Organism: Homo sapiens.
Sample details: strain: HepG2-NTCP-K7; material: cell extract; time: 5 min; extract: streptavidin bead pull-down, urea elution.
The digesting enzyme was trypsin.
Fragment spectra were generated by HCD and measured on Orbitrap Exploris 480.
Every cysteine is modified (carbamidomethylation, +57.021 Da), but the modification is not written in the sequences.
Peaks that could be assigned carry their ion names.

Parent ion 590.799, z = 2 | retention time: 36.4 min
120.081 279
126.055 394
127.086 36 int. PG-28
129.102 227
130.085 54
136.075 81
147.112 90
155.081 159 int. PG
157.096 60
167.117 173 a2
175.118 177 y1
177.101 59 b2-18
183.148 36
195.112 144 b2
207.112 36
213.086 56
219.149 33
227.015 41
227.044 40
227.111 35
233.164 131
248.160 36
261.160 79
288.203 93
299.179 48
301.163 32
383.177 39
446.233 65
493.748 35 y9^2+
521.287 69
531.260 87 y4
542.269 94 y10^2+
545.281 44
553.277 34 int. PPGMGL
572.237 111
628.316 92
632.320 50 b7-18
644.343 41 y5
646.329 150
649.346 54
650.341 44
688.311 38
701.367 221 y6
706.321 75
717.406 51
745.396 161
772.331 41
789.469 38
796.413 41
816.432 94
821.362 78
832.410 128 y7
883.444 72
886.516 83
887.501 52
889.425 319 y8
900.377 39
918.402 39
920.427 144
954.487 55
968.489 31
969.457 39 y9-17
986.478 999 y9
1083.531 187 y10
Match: PPPGMGLNQNR
Reliability: 99%
Lower-ranked matches: n/a
Modified residues: none | Molecular formula: C49H81N17O15S | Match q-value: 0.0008 | Protein match: Splicing factor, proline- and glutamine-rich (SFPQ, P23246) | Taxon: Homo sapiens | Neutral mass: 1179.583 Da